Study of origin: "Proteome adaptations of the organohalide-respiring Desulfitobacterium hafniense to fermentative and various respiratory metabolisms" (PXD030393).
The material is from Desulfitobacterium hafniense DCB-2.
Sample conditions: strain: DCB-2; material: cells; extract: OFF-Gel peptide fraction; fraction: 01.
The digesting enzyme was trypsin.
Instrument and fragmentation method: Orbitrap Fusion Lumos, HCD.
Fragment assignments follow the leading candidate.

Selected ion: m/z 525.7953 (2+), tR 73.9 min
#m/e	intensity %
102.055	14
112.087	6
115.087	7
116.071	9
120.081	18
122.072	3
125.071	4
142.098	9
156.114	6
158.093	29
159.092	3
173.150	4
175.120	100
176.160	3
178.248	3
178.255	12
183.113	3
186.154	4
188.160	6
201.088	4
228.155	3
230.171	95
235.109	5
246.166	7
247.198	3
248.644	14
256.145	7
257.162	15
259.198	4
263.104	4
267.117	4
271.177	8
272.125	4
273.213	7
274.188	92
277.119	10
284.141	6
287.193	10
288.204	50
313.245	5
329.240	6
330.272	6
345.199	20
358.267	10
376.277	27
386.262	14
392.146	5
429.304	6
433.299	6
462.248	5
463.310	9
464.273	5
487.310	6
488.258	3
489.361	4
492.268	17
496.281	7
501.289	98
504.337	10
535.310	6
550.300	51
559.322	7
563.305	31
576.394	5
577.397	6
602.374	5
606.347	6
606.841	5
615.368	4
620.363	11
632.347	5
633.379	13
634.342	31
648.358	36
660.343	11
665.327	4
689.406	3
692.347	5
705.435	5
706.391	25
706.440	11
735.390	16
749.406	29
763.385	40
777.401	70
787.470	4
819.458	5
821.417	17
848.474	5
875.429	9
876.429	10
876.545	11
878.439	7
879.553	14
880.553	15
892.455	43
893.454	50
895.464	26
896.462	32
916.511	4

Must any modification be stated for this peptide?
Yes, list a TMT 6/10/11-plex tag on the N-terminus.

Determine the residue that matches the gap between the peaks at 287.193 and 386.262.
Peak-to-peak difference 99.069; matches valine (V), residue mass 99.068.

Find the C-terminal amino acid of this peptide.
R, that is, arginine.

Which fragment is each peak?
immonium E at 102.055 | immonium R-17 at 112.087 | immonium F at 120.081 | y1-17 at 158.093 | y1 at 175.120 | intact tag at 230.171 | y2-17 at 257.162 | a1 at 259.198 | y2 at 274.188 | b1 at 287.193 | a2 at 358.267 | b2 at 386.262 | int. DFE at 392.146 | b3 at 501.289 | y4 at 550.300 | a4 at 620.363 | b4 at 648.358 | y5 at 665.327 | a5 at 749.406 | b5 at 777.401

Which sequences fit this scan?
  [TMT6plex]-GVDFEVR - 98%

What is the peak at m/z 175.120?
m/z 175.120, ion y1, the last residue (R), charge 1+.

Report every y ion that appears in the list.
y1, y2, y4 and y5.

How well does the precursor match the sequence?
Calc. m/z 525.7927, error +4.9 ppm.